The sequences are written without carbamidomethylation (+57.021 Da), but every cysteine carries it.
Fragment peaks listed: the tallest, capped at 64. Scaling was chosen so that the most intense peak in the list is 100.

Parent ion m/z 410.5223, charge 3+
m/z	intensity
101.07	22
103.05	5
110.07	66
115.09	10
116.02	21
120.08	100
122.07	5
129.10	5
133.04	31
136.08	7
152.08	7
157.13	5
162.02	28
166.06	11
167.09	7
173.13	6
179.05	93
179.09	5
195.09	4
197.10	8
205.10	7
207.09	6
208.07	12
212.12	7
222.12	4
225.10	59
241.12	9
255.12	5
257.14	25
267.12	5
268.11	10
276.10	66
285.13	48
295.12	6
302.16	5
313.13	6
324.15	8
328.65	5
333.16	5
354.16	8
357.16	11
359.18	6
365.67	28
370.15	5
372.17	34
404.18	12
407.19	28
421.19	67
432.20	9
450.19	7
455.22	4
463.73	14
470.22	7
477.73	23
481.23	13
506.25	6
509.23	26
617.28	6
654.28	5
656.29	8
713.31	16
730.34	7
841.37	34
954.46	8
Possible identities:
- SHFHFGQLPC | very high, 99%
Modified residues: only the fixed ones | Error: +0.3 ppm | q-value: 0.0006 | Termini: one end was not made by the enzyme
Assignments: 120.08 Imm-F; 179.05 y(1); 421.19 b(7)²⁺; 110.07 Imm-H; 276.10 y(2); 225.10 b(2); 285.13 internal HF; 372.17 b(3); 841.37 b(7); 133.04 Imm-C(cam); 509.23 b(4); 257.14 internal HF-CO; 477.73 b(8)²⁺; 101.07 Imm-Q; 713.31 b(6); 481.23 a(4); 357.16 b(6)²⁺; 432.20 internal FHF; 354.16 b(3)-H2O; 954.46 b(8); 656.29 b(5); 197.10 a(2); 470.22 internal HFGQ; 205.10 internal FG; 207.09 b(2)-H2O; 328.65 b(5)²⁺; 333.16 internal FGQ; 255.12 b(4)²⁺

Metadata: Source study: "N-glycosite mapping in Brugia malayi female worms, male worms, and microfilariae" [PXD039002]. Sample organism: Brugia malayi. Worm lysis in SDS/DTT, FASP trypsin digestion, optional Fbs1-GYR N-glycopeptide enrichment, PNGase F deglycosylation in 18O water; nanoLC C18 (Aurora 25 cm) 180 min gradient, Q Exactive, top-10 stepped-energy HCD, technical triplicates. Sample details: material: microfilariae; time: microfilariae; treatment: PNGase F deglycosylation in 18O water; extract: total tryptic peptides (no enrichment). Enzymatic digestion was performed using trypsin. Data were collected with HCD fragmentation on Q Exactive.